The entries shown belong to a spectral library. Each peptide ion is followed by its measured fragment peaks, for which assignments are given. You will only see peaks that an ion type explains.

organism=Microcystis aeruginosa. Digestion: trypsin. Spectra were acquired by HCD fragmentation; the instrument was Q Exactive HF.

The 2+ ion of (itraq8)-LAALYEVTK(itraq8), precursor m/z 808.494
136.076 93 Y immonium
305.209 58 tag ion
418.293 53 b(1)
451.314 100 y(1)
489.329 28 b(2)
560.368 23 b(3)
673.455 17 b(4)
Match probability: 99%

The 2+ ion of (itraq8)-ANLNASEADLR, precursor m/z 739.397
112.087 4 R-NH3 immonium
158.092 7 y(1)-NH3
175.119 41 y(1)
271.176 8 y(2)-NH3
288.203 100 y(2)
305.209 7 tag ion
376.245 19 b(1)
474.265 5 y(4)
490.289 14 b(2)
603.379 5 b(3)
717.416 7 b(4)
761.381 4 y(7)
875.416 5 y(8)
1102.544 8 y(10)
1173.583 24 b(9)-NH3
1190.591 7 b(9)
Match probability: 99%

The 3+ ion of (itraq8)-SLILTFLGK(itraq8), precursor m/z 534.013
305.210 33 tag ion
392.242 29 b(1)
451.315 56 y(1)
477.332 15 a(2)
487.315 20 b(2)-H2O
505.325 84 b(2)
508.337 99 y(2)
590.415 15 a(3)
618.409 100 b(3)
621.419 33 y(3)
731.494 28 b(4)
814.530 52 b(5)-H2O
Match probability: 99%

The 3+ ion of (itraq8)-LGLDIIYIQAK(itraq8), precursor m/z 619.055
101.071 12 Q immonium
136.076 89 Y immonium
305.209 38 tag ion
418.293 42 b(1)
451.315 100 y(1)
522.352 34 y(2)
633.385 16 y(3)-NH3
650.413 11 y(3)
703.425 84 b(4)
816.509 47 b(5)
929.594 32 b(6)
Match probability: 99%

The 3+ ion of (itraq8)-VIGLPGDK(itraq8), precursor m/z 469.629
305.209 56 tag ion
360.711 37 y(4)^2
376.285 27 a(1)
404.278 100 b(1)
451.315 67 y(1)
517.362 22 b(2)
548.331 26 y(2)-H2O
566.341 16 y(2)
574.383 77 b(3)
623.363 46 y(3)
720.416 21 y(4)
Match probability: 99%

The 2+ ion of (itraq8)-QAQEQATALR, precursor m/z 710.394
158.092 11 y(1)-NH3
175.119 100 y(1)
433.269 63 b(1)
504.308 14 b(2)
632.362 12 b(3)
659.383 23 y(6)
701.885 17 precursor-NH3^2
916.486 21 y(8)
987.522 47 y(9)
Match probability: 99%